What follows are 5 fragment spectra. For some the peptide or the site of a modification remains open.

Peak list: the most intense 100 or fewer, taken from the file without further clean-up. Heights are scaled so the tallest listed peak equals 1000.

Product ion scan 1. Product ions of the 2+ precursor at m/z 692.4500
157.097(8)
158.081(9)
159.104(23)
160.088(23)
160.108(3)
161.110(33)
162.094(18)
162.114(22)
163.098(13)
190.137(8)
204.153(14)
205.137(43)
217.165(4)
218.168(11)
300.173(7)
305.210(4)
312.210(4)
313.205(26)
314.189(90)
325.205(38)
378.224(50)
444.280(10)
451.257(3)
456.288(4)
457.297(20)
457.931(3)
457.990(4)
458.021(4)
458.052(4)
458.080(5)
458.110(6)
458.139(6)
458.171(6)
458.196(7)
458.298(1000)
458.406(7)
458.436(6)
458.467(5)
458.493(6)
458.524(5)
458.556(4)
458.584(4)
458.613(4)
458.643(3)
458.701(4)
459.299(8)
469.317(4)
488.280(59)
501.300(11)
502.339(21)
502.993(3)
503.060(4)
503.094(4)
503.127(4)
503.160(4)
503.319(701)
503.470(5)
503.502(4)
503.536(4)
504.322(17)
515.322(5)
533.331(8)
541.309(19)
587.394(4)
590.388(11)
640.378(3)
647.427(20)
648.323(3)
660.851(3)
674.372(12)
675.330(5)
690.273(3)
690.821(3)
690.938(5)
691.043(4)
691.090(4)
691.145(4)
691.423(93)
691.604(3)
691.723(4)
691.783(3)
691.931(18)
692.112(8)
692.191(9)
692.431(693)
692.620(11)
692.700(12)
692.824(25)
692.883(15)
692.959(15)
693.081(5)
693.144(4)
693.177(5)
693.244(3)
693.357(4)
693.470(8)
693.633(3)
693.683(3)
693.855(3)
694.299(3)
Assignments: none made
Best candidate: no reliable match

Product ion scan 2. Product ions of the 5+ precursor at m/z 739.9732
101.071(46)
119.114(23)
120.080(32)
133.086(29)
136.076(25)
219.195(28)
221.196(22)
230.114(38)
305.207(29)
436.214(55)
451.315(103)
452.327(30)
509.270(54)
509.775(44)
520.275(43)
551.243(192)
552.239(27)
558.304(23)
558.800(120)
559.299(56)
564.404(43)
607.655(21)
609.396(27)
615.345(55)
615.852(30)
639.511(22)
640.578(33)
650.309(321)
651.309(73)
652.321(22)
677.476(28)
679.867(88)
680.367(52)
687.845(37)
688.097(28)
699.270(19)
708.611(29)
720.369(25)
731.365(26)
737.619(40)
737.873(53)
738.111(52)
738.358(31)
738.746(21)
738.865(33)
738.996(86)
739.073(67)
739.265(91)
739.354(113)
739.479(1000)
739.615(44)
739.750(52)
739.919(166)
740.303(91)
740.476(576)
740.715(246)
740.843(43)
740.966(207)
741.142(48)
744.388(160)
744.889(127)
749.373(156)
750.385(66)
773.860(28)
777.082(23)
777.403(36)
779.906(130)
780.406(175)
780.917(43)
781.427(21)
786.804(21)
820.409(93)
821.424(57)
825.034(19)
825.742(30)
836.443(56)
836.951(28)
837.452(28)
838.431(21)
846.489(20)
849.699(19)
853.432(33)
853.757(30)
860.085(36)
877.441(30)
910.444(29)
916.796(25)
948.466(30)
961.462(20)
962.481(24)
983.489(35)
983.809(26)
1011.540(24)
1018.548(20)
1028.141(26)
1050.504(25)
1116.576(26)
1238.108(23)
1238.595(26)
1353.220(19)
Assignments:
- y6, 650.309
- y5, 551.243
- b11^2 13C, 780.406
- b10^2, 744.388
- y7, 749.373
- b11^2, 779.906
- b10^2 13C, 744.889
- b7^2, 558.800
- y8, 820.409
- b9^2, 679.867
- y6 13C, 651.309
- b12^2, 836.443
- b7^2 13C, 559.299
- b8^2, 615.345
- y4, 436.214
- b6^2, 509.270
- b9^2 13C, 680.367
- Imm-Q, 101.071
- b6^2 13C, 509.775
- internal TQ, 230.114
- b8^2 13C, 615.852
- y9, 948.466
- b19^3, 825.742
- b12^2 13C2, 837.452
- b12^2 13C, 836.951
- y7-H2O, 731.365
- b7, 1116.576
- b22^3, 916.796
- tag reporter, 119.114
- b19^2, 1238.108
Best candidate: (itraq8)-AIHDEFVIEEALM(ox)TTVHAM(ox)TATQAVVDSSSR, strong
Mods: an iTRAQ 8-plex tag on the N-terminus, oxidation on M13 and oxidation on M19
Formula: C150[13C]7H255N42[15N]O55S2
Monoisotopic mass: 3694.8125 Da
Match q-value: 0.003
Species: Phaeodactylum tricornutum
Stretches of unproven order: A1-F6, M13-M19, T20-T22, S28-R31

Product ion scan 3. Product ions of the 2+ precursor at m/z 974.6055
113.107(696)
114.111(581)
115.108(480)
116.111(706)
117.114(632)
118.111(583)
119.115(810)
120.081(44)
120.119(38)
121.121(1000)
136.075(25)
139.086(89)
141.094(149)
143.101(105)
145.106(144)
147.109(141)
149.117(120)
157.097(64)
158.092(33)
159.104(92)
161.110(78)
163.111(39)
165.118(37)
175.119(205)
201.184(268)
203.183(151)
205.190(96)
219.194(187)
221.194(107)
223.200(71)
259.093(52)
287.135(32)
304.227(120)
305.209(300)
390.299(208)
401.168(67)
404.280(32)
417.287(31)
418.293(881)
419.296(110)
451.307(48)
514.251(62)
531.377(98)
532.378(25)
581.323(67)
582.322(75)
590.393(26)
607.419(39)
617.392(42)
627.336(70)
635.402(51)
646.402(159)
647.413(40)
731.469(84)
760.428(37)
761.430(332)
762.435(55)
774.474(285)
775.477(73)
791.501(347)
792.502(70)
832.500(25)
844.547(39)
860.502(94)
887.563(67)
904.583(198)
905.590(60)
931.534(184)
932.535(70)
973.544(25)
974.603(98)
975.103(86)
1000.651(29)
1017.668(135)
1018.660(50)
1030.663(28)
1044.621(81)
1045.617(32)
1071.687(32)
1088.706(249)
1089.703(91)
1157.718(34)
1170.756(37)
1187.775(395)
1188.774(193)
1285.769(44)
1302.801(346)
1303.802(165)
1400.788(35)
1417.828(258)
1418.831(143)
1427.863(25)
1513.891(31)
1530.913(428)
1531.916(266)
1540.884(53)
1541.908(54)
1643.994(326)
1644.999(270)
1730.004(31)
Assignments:
- tag reporter, 121.121
- b1, 418.293
- tag reporter, 119.115
- tag reporter, 116.111
- tag reporter, 113.107
- tag reporter, 117.114
- tag reporter, 118.111
- tag reporter, 114.111
- tag reporter, 115.108
- y11, 1530.913
- y8, 1187.775
- y4, 791.501
- y9, 1302.801
- b4, 761.430
- whole tag, 305.209
- y4-NH3, 774.474
- y11 13C, 1531.916
- y10, 1417.828
- y7, 1088.706
- a1, 390.299
- y1, 175.119
- y5, 904.583
- y8 13C, 1188.774
- b6, 931.534
- y9 13C, 1303.802
- b3, 646.402
- y10 13C, 1418.831
- y6, 1017.668
- b1 13C, 419.296
- b2, 531.377
- precursor^2, 974.603
- b5, 860.502
- y7 13C, 1089.703
- precursor^2 13C, 975.103
- b7, 1044.621
- y4-NH3 13C, 775.477
- y4 13C, 792.502
- b6 13C, 932.535
- internal DDVA, 401.168
- y5 13C, 905.590
- b4 13C, 762.435
- y9-NH3, 1285.769
- internal PSK(itraq8), 617.392
- y2, 607.419
- tag reporter, 120.119
- y8-NH3, 1170.756
- y10-NH3, 1400.788
- b8, 1157.718
- y1-NH3, 158.092
- y7-NH3, 1071.687
- b7 13C, 1045.617
- y11-NH3, 1513.891
- y6-NH3, 1000.651
- y2-NH3, 590.393
- b2 13C, 532.378
- a5, 832.500
Best candidate: (itraq8)-IIDDVAILPSK(itraq8)R, very strong
Mods: an iTRAQ 8-plex tag on the N-terminus and an iTRAQ 8-plex tag on K11
Formula: C74[13C]14H154N22[15N]2O24
Monoisotopic mass: 1947.1978 Da
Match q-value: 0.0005
Species: Phaeodactylum tricornutum
Stretches of unproven order: P9-S10

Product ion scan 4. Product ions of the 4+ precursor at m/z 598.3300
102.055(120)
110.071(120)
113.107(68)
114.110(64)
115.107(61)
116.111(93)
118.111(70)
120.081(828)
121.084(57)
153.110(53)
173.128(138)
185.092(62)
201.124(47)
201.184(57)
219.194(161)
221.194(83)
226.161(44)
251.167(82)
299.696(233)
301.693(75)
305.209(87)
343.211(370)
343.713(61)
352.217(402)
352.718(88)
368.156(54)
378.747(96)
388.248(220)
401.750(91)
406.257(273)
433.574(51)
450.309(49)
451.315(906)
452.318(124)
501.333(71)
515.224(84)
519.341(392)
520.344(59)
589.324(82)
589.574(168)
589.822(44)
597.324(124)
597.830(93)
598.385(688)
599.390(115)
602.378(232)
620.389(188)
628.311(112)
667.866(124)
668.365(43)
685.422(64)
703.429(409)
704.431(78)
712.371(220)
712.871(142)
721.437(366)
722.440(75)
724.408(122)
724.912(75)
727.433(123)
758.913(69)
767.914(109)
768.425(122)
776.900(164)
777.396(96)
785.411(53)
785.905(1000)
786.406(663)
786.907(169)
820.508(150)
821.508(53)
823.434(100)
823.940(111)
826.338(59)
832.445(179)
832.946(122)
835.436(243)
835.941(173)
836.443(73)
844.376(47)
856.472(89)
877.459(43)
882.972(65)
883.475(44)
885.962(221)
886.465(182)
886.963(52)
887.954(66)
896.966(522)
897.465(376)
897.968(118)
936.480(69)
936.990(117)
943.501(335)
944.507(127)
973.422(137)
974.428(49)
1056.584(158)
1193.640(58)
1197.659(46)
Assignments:
- y10^2, 785.905
- y1, 451.315
- y10^2 13C, 786.406
- b13^2, 896.966
- b4-H2O, 703.429
- b2, 519.341
- b13^2 13C, 897.465
- b4, 721.437
- y5, 943.501
- b1, 406.257
- y11^2, 835.436
- y2^2, 299.696
- b3-H2O, 602.378
- y12^2, 885.962
- y9^2, 712.371
- b3, 620.389
- y12^2 13C, 886.465
- b12^2, 832.445
- y11^2 13C, 835.941
- y10^2 13C2, 786.907
- y10-H2O^2, 776.900
- y6, 1056.584
- b5, 820.508
- y9^2 13C, 712.871
- internal TV-CO, 173.128
- y5 13C, 944.507
- y1 13C, 452.318
- b9^2, 667.866
- y3, 727.433
- b10^2, 724.408
- b12^2 13C, 832.946
- Imm-E, 102.055
- Imm-H, 110.071
- b13^2 13C2, 897.968
- y13^2 13C, 936.990
- b12-H2O^2 13C, 823.940
- b11^2, 767.914
- b12-H2O^2, 823.434
- y10-H2O^2 13C, 777.396
- tag reporter, 116.111
- y4, 856.472
- whole tag, 305.209
- internal FTEH, 515.224
- b4-H2O 13C, 704.431
- b4 13C, 722.440
- b10^2 13C, 724.912
- y11^2 13C2, 836.443
- b2-H2O, 501.333
- tag reporter, 118.111
- b11-H2O^2, 758.913
- y13^2, 936.480
- tag reporter, 113.107
- b13-H2O^2, 887.954
- tag reporter, 114.110
- tag reporter, 115.107
- b2 13C, 520.344
- y7, 1193.640
- internal TEH, 368.156
- b5 13C, 821.508
- y12^2 13C2, 886.963
- internal TV, 201.124
- b8, 1197.659
- y1^2, 226.161
- y12-NH3^2, 877.459
- b9^2 13C, 668.365
Best candidate: (itraq8)-TLTTVFTEHLSEEFK(itraq8), very strong
Mods: an iTRAQ 8-plex tag on the N-terminus and an iTRAQ 8-plex tag on K15
Formula: C95[13C]14H172N24[15N]2O33
Monoisotopic mass: 2389.2991 Da
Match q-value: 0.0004
Species: Phaeodactylum tricornutum
Stretches of unproven order: T7-E8

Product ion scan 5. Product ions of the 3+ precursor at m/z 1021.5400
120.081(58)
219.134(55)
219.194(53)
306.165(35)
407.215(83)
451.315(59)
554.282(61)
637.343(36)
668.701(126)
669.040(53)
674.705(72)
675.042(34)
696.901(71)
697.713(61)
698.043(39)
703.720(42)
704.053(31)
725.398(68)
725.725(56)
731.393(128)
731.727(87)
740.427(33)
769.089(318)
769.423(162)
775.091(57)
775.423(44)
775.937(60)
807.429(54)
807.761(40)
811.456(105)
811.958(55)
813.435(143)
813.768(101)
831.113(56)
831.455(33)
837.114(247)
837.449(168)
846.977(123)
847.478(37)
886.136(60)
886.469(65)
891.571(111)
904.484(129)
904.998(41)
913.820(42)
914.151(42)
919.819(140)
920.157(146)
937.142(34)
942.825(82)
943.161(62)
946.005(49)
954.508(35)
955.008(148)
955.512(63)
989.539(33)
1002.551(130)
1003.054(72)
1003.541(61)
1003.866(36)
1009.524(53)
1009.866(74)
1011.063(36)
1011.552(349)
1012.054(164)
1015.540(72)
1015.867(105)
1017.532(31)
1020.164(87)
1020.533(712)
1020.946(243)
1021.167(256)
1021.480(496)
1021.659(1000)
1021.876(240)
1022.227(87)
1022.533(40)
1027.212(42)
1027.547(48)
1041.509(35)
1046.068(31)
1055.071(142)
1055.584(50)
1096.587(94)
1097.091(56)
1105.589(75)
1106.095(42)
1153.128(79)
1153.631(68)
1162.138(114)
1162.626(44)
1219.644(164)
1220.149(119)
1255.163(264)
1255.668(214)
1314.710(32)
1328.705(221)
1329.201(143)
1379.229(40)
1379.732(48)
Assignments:
- b15^2, 1011.552
- b20^2, 1255.163
- b21^2, 1328.705
- b20^2 13C, 1255.668
- b19^2, 1219.644
- b15^2 13C, 1012.054
- b14^2, 955.008
- b21^2 13C, 1329.201
- b16^2, 1055.071
- b15-H2O^2, 1002.551
- b13^2, 904.484
- b12^2, 846.977
- b19^2 13C, 1220.149
- b18^2, 1162.138
- b11^2, 811.456
- precursor-H2O^3 13C, 1015.867
- b17-H2O^2, 1096.587
- y4, 407.215
- b18-H2O^2, 1153.128
- b17^2, 1105.589
- b15-H2O^2 13C, 1003.054
- precursor-H2O^3, 1015.540
- b8^2, 696.901
- b18-H2O^2 13C, 1153.631
- b14^2 13C, 955.512
- y5, 554.282
- b10^2, 775.937
- b17-H2O^2 13C, 1097.091
- b11^2 13C, 811.958
- y2, 219.134
- b14-H2O^2, 946.005
- b22^2 13C, 1379.732
- b17^2 13C, 1106.095
- b22^2, 1379.229
- b12^2 13C, 847.478
- y10, 1041.509
- y3, 306.165
- b9^2, 740.427
- b16-H2O^2, 1046.068
Best candidate: (itraq8)-QK(itraq8)DQAAAASAAADTISTLDAFTSSL, very strong
Mods: an iTRAQ 8-plex tag on the N-terminus and an iTRAQ 8-plex tag on K2
Formula: C117[13C]14H216N34[15N]2O47
Monoisotopic mass: 3061.6029 Da
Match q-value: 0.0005
Species: Phaeodactylum tricornutum
Stretches of unproven order: Q1-A8, S24-L25

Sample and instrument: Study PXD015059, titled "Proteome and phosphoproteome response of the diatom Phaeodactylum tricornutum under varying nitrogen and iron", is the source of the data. Sample origin: Phaeodactylum tricornutum. Proteolytic enzyme: trypsin. Instrument = LTQ Orbitrap Velos.